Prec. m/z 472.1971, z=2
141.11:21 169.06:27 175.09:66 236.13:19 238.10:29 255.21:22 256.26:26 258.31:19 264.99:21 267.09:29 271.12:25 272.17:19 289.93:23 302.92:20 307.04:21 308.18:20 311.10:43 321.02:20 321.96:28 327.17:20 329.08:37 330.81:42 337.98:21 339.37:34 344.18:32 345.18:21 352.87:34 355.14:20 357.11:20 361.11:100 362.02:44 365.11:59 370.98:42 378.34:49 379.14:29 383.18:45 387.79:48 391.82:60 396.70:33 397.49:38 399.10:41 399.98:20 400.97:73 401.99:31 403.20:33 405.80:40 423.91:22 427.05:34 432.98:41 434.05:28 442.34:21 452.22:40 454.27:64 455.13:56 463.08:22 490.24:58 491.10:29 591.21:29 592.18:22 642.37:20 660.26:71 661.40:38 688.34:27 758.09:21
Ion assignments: y1+ 175.09, y3+ 361.11, y4+ 490.24, y5+ 591.21, y6+ 758.09, b3+ 352.87, b4+ 454.27, y6-H3PO4+ 660.26, b2-NH3+ 169.06, b3-H3PO4+ 255.21, parent-H2O++ 463.08, y6-H3PO4+ M+1 661.40
Ranking:
* ANS[Phospho]TESVR | fairly high
Theoretical neutral mass: 942.3808 Da; Mass error: -1.2 ppm; Intensity explained: 25%; Cleavages seen: 5 of 7; Observed mass: 942.380 Da; Order not fixed by the main ion series: A1-N2, S6-V7

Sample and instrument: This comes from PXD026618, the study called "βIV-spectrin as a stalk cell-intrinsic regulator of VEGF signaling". Organism(s): Mus musculus. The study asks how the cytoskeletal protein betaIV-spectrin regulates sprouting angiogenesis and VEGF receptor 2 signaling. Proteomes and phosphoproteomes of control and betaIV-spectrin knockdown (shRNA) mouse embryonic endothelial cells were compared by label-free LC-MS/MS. The sample: material: endothelial cells; extract: phosphopeptide enrichment, Fe-NTA. Note that the instrument was Orbitrap Fusion Lumos. Fragments were measured at unit resolution, so match them within 0.5 m/z.